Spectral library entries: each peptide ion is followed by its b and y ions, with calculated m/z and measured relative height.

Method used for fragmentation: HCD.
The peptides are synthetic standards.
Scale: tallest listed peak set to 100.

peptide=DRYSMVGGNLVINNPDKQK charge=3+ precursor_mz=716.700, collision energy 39
147.113	12	y1
272.135	5	b2
275.171	10	y2
308.177	2	y5 2+
327.139	5	b5 2+
403.266	21	y3
405.184	2	b7 2+
435.199	3	b3
478.762	2	y8 2+
490.716	2	b9 2+
518.293	4	y4
522.231	9	b4
547.258	13	b10 2+
615.346	47	y5
653.271	31	b5
729.389	13	y6
752.340	32	b6
809.361	15	b7
843.432	18	y7
866.383	37	b8
956.516	21	y8
980.425	100	b9
1055.584	6	y9
1093.510	21	b10
1192.578	6	b11

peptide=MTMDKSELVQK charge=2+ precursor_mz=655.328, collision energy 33
147.113	100	y1
233.095	48	b2
275.171	30	y2
589.808	31	y10 2+
703.398	69	y6
831.493	36	y7
936.417	30	b8
946.520	56	y8
1077.561	57	y9

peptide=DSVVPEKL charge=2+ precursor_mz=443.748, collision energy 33
132.102	3	y1
203.066	21	b2
243.650	5	y4 2+
260.197	54	y2
293.184	2	y5 2+
302.135	19	b3
378.200	1	b7 2+
389.239	9	y3
401.203	2	b4
486.292	100	y4
585.361	32	y5
684.429	4	y6
755.393	1	b7
771.461	1	y7

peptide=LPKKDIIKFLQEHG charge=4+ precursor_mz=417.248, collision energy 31
211.144	2	b2
213.098	24	y2
291.684	5	b5 2+
292.145	2	y5 2+
342.141	7	y3
348.226	8	b6 2+
365.680	2	y6 2+
429.727	17	y7 2+
470.199	13	y4
485.297	3	b12 3+
485.949	6	y12 3+
486.269	13	y8 2+
518.300	100	y13 3+
542.350	5	b9 2+
542.811	5	y9 2+
582.361	13	b5
583.283	20	y5
600.325	10	y10 2+
664.372	33	y11 2+
695.445	17	b6
728.420	17	y12 2+
730.352	35	y6
858.447	16	y7
971.531	2	y8
1199.642	2	y10

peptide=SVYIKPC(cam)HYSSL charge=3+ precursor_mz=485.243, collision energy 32
110.071	12	imm H
132.102	24	y1
187.108	55	b2
219.134	32	y2
306.166	6	y3
350.171	12	b3
432.189	2	y7 2+
463.255	1	b4
469.229	4	y4
493.250	4	b8 2+
496.237	33	y8 2+
552.779	8	y9 2+
574.781	3	b9 2+
606.288	25	y5
618.298	2	b10 2+
634.311	32	y10 2+
683.845	2	y11 2+
766.319	9	y6
848.433	2	b7
863.372	100	y7
985.492	3	b8
991.467	60	y8
1104.551	5	y9

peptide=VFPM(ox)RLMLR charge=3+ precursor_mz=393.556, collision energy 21
175.119	1	y1
247.144	8	b2
418.236	2	y6 2+
419.243	2	y3
466.762	100	y7 2+
540.296	8	y8 2+

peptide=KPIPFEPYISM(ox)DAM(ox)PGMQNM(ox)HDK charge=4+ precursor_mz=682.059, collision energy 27
147.113	7	y1
226.155	8	b2
262.140	8	y2
339.239	27	b3
356.705	5	b6 2+
399.199	7	y3
405.231	24	b7 2+
436.292	6	b4
486.763	15	b8 2+
518.533	10	y13 3+
537.229	31	y9 2+
543.305	15	b9 2+
547.544	31	y14 3+
583.360	18	b5
585.239	7	y15 3+
586.821	8	b10 2+
610.746	7	y10 2+
646.265	12	y11 2+
660.339	5	b11 2+
671.944	25	y17 3+
703.779	28	y12 2+
712.403	69	b6
717.852	5	b12 2+
777.296	25	y13 2+
809.456	10	b7
820.812	100	y14 2+
877.354	26	y15 2+
972.519	76	b8
976.398	6	y8
1007.412	12	y17 2+
1073.450	48	y9
1085.603	19	b9
1220.486	4	y10

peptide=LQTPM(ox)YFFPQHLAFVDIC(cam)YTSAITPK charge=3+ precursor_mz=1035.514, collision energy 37
147.113	20	y1
242.150	77	b2
244.166	100	y2
343.198	17	b3
345.213	39	y3
458.297	5	y4
529.334	8	y5
616.366	10	y6
717.414	8	y7
880.477	8	y8
918.472	4	y16 2+
1040.508	10	y9
1153.592	7	y10
1268.619	8	y11
1367.688	5	y12
1514.756	7	y13
1585.793	8	y14

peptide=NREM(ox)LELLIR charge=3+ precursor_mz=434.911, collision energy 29
175.119	27	y1
200.601	2	b3 2+
271.151	4	b2
274.118	21	b4 2+
288.203	26	y2
330.660	2	b5 2+
400.194	31	b3
401.287	53	y3
514.371	100	y4
547.229	71	b4
643.414	33	y5
660.313	27	b5
756.498	7	y6
789.356	20	b6
902.440	2	b7